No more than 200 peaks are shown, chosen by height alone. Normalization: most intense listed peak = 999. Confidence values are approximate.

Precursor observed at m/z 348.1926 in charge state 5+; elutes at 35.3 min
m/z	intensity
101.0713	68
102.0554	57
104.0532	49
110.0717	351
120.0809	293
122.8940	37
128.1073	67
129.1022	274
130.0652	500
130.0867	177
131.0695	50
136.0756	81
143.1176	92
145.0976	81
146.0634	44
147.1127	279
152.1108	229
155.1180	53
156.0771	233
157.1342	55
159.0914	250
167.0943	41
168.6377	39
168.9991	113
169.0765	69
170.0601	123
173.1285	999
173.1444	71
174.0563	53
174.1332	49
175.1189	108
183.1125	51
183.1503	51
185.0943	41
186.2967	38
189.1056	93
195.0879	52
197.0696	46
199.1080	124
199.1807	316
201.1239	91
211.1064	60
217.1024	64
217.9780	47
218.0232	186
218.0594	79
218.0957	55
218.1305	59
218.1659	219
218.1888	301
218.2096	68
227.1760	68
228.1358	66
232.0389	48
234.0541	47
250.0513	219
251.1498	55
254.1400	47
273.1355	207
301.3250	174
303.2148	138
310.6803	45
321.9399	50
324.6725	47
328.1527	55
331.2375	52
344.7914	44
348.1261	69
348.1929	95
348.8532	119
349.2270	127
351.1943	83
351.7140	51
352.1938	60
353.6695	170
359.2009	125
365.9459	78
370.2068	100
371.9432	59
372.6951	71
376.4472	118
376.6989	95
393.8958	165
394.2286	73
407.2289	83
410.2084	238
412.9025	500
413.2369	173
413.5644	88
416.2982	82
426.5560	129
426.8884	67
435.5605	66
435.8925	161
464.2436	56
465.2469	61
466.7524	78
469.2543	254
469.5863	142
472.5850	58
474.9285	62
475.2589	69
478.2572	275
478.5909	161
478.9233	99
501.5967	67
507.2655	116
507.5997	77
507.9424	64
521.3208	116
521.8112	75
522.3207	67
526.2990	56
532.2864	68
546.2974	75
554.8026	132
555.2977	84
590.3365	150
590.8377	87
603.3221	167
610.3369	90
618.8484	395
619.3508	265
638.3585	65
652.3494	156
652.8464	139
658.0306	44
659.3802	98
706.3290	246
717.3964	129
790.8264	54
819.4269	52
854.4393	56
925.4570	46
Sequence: SLNWGHRVQLQDRK (prob. 99%)
PTMs: none; Monoisotopic mass: 1735.9230 Da; Mass error: +2.1 ppm; Explained intensity: 34%; Backbone bonds with an ion: 9 of 13; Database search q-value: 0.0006; Measured neutral mass: 1735.927 Da; Order taken from the database: S1-L2, R7-Q9, Q11-D12
Fragment ions:
101.0713  imm Q
110.0717  imm H
129.1022  y1-H2O
130.0867  y1-NH3
147.1127  y1
152.1108  y2^2+
159.0914  imm W
173.1285  a2
174.1332  a2 isotope
183.1125  b2-H2O
201.1239  b2
303.2148  y2
344.7914  parent-NH3^5+
348.1929  parent^5+
370.2068  QLQ internal
393.8958  y9^3+
394.2286  y9^3+ isotope
412.9025  y10^3+
413.2369  y10^3+ isotope
466.7524  b8-H2O^2+
474.9285  y11^3+
475.2589  y11^3+ isotope
521.8112  y8^2+
546.2974  y4
590.3365  y9^2+
590.8377  y9^2+ isotope
610.3369  y10-NH3^2+
618.8484  y10^2+
619.3508  y10^2+ isotope
659.3802  y5

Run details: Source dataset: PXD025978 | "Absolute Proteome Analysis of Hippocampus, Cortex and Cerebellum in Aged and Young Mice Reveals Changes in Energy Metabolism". The sample comes from Mus musculus. Sample conditions: strain: C57BL/10J; extract: SDS lysate, MED FASP LysC and trypsin digest. Protein cleavage by trypsin. Fragmentation: HCD; instrument: Q Exactive HF.